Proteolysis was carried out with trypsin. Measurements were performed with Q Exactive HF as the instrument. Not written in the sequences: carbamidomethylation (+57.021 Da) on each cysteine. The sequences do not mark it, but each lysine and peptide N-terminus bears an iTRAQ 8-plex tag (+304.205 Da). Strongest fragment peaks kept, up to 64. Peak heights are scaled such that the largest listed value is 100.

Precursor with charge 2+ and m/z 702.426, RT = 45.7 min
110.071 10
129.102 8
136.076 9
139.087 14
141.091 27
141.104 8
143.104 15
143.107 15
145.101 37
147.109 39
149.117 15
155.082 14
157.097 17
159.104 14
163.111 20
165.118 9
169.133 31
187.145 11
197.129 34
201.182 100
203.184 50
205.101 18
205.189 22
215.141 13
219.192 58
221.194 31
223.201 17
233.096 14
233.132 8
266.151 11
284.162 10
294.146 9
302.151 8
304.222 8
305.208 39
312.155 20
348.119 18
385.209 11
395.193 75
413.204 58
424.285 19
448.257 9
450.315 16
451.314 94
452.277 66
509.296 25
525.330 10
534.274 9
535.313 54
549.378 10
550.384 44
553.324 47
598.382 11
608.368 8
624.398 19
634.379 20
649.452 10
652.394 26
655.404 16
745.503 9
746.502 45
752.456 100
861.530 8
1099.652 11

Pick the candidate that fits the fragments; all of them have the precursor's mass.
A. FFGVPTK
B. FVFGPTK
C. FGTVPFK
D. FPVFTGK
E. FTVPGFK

Pick E, FTVPGFK.

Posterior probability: 99%
Marked peaks: intact tag 305.208, a1 424.285, y1 451.314, b1 452.277, a2 525.330, b2-18 535.313, b2 553.324, y2 598.382, a3 624.398, b3-18 634.379, b3 652.394, y3 655.404, y4 752.456